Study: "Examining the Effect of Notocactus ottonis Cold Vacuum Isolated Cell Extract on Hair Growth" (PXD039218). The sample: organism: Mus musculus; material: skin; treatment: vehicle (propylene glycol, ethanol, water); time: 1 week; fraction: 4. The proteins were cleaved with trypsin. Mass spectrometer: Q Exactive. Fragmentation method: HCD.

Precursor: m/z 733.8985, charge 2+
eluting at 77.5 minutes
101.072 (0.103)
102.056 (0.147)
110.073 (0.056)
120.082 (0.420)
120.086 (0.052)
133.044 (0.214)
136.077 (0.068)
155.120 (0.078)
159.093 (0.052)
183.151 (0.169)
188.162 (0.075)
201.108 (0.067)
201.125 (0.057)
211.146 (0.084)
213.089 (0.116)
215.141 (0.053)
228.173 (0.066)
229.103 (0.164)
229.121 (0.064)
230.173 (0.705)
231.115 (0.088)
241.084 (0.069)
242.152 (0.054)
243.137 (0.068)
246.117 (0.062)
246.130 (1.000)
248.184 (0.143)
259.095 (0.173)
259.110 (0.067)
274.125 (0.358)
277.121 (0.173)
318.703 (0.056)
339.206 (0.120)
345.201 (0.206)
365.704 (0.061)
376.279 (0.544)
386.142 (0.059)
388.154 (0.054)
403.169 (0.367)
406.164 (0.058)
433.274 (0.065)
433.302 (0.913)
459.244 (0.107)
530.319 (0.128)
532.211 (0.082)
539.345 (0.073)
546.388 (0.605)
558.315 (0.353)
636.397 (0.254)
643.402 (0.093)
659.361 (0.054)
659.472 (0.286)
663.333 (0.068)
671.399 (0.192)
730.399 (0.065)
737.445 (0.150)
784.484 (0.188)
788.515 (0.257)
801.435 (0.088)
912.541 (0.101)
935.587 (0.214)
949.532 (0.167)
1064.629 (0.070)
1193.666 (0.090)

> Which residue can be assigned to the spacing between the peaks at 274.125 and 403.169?
The distance between the peaks is 129.044, which fits the residue mass of glutamate (E), 129.043.

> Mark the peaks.
246.130	a2
433.302	y2
230.173	tag ion
546.388	y3
376.279	y1
120.082	imm. F
403.169	b3
274.125	b2
659.472	y4
788.515	y5
133.044	a1
935.587	y6
277.121	int EF
259.095	int EE
102.056	imm. E
1193.666	y8
532.211	b4
1064.629	y7
241.084	int EE-H2O
243.137	int LE
259.110	int EF-H2O
406.164	int EEF
388.154	int EEF-H2O
215.141	int LE-CO

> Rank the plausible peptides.
1) C(cam)LEEFELLGK(tmt) [0.99]

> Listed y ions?
y1, y2, y3, y4, y5, y6, y7 and y8.

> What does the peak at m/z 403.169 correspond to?
Peak at m/z 403.169, assigned b3: the first 3 residues (CLE), charge 1+.

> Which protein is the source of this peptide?
Eukaryotic translation initiation factor 3 subunit C (Eif3c, Q8R1B4, Mus musculus), residues 79 to 88.

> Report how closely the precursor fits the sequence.
Error in ppm: +9.2 (calculated m/z 733.8918).